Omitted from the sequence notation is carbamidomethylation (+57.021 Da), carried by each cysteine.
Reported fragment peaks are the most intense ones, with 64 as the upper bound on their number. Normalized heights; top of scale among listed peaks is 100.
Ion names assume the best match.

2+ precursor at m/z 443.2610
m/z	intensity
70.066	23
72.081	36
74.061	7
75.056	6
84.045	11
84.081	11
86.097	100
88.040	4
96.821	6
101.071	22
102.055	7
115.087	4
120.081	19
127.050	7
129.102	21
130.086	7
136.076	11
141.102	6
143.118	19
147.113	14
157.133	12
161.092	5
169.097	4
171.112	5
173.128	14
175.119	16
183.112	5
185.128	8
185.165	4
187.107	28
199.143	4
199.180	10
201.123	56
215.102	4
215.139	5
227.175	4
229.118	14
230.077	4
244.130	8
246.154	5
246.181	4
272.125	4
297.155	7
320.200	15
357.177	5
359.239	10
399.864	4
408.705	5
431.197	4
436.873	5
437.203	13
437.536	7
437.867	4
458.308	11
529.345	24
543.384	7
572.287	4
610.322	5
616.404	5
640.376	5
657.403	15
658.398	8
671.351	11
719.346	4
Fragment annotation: {"y_1 +R": 175.12, "y_2 +A": 246.15, "y_3 +L": 359.24, "y_4 +V": 458.31, "y_5 +A": 529.35, "y_6 +Q": 657.40, "b_2 +DL": 229.12, "b_3 +Q": 357.18, "a_1": 88.04, "a_2": 201.12, "int. AV-CO": 143.12, "int. LA-CO": 157.13, "int. AV": 171.11, "int. LA": 185.13, "imm(V)": 72.08, "imm(Q-NH3)": 84.05, "imm(L/I)": 86.10, "imm(Q)": 101.07}
Top candidate: DLQAVLAR
Confidence: 99%
Precursor mass error: -0.6 ppm
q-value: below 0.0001
Observed mass: 884.507 Da
Order not shown by the fragments: D1-L2

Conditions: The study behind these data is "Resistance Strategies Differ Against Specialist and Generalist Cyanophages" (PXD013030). Experimental condition: organism: Synechococcus; treatment: cyanophage infection. Digest: trypsin. Measured on Q Exactive (HCD).